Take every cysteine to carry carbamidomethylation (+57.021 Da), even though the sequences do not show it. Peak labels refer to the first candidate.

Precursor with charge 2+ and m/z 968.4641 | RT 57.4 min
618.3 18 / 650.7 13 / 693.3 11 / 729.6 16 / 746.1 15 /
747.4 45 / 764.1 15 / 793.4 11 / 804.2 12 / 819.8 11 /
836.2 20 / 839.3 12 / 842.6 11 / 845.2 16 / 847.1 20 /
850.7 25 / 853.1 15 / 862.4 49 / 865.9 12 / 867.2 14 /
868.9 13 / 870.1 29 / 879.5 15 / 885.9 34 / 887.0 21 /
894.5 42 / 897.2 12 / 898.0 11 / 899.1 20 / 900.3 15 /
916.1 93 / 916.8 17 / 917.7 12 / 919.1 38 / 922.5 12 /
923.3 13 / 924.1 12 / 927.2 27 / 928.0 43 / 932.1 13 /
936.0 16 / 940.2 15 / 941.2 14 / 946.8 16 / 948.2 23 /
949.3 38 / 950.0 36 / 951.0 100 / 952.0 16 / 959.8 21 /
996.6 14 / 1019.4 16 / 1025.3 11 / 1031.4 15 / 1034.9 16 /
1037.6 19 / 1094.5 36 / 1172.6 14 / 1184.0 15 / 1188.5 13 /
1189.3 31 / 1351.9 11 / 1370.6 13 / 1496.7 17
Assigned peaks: 618.3 (y6) | 747.4 (y7 +E) | 894.5 (y8 +F) | 1094.5 (y10 +EA) | 1496.7 (y13 +NCQ) | 862.4 (y15^2 +LN) | 919.1 (y16^2 +L) | 1172.6 (b10-NH3)
Best hit: VLLNNCQEAFEGADSLR
Match confidence: 90%
Modified residues: only the fixed ones
Chemical formula: C81H130N24O29S
Explained intensity: 19%
Cleavages seen: 7 of 16
Measured neutral mass: 1934.914 Da

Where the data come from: Proteins were cut into peptides with trypsin. Ion dissociation was performed by CID. Expect fragment mass errors of up to 0.5 m/z.